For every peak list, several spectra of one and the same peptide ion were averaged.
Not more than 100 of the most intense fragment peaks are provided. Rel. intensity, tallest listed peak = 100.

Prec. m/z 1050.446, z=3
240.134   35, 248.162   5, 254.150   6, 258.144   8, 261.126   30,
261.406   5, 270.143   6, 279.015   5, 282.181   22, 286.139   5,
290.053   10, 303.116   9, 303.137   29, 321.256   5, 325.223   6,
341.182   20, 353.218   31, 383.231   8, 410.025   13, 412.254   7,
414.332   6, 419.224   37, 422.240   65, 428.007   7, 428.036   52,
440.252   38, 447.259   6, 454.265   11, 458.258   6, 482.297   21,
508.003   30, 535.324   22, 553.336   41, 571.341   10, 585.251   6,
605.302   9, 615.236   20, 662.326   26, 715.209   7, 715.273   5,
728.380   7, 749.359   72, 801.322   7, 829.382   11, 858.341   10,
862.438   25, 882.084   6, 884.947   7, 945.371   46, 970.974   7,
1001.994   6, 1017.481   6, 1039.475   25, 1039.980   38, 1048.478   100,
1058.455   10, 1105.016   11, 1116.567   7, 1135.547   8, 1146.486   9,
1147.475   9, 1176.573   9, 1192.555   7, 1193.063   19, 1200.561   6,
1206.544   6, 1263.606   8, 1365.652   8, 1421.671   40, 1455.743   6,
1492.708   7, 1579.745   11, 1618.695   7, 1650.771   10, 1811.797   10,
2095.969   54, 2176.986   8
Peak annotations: 248.16 y2, 419.22 y4, 605.30 y5, 662.33 y6, 749.36 y7, 862.44 y8, 1135.55 y10, 1263.61 y11, 1421.67 y13, 1492.71 y14, 1579.75 y15, 1650.77 y16, 2095.97 y20, 1048.48 y20(2+), 1105.02 y21(2+), 1039.48 y20-18(2+), 1039.98 y20-17(2+), 240.13 int. ISG-18, 258.14 int. ISG, 286.14 int. PTS
Assignment: S[+79.9663]RVAS[+79.9663]IS[+79.9663]LPTSC[+57.0215]ASAGTQC[+57.0215]LISGWGNTK, 55%; or S[+79.9663]RVASIS[+79.9663]LPTS[+79.9663]C[+57.0215]ASAGTQC[+57.0215]LISGWGNTK, 10%; or S[+79.9663]RVASIS[+79.9663]LPT[+79.9663]SC[+57.0215]ASAGTQC[+57.0215]LISGWGNTK, 10%; or S[+79.9663]RVAS[+79.9663]ISLPT[+79.9663]SC[+57.0215]ASAGTQC[+57.0215]LISGWGNTK, 5%

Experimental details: The specimen is from Escherichia coli. Fragmentation used: HCD.